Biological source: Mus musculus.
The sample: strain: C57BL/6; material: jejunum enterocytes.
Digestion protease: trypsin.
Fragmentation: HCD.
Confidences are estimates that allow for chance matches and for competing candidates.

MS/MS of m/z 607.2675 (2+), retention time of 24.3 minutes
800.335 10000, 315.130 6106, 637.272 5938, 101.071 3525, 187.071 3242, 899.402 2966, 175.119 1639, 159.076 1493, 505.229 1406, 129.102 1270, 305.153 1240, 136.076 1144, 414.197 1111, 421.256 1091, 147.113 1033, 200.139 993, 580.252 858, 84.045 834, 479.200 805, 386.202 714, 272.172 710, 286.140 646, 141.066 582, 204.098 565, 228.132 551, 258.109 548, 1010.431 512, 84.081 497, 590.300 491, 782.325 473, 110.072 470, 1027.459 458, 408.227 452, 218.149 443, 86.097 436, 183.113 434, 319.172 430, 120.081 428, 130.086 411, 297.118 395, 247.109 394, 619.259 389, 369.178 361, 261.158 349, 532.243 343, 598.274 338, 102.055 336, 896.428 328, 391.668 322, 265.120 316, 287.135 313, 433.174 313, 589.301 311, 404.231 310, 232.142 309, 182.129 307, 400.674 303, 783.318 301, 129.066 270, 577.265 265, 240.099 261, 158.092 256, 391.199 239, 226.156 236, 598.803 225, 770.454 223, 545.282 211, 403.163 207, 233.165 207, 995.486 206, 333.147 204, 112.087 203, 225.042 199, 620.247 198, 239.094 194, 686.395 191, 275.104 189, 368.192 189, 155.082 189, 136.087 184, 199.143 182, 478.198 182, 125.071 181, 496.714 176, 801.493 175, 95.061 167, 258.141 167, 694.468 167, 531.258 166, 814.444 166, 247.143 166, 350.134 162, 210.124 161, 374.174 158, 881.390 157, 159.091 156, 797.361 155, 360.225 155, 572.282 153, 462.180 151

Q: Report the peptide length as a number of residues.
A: Its length is 11 residues.

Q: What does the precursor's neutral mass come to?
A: The calculation (m/z − 1.00728) × 2 returns 1212.520 Da.

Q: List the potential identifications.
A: GEQVYGTC(cam)SGR
Conf.: 0.99

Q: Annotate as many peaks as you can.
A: 175.12 (y1); 232.14 (y2); 319.17 (y3); 479.20 (y4); 580.25 (y5); 637.27 (y6); 800.34 (y7); 400.67 (y7 2+); 899.40 (y8); 1027.46 (y9); 187.07 (b2); 315.13 (b3); 414.20 (b4); 577.27 (b5); 158.09 (y1-NH3); 462.18 (y4-NH3); 619.26 (y6-H2O); 620.25 (y6-NH3); 782.33 (y7-H2O); 391.67 (y7-H2O 2+); 881.39 (y8-H2O); 1010.43 (y9-NH3); 505.23 (y9-H2O 2+); 297.12 (b3-H2O); 159.08 (a2); 287.14 (a3); 386.20 (a4); 200.14 (internal-QV-CO); 228.13 (internal-QV); 240.10 (internal-EQ-H2O); 258.11 (internal-EQ); 391.20 (internal-QVY); 84.05 (E-H2O immonium); 101.07 (Q immonium); 102.06 (E immonium); 112.09 (R-NH3 immonium); 136.08 (Y immonium)

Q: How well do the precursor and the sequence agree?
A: The error is +0.9 ppm, given a calculated m/z of 607.2669.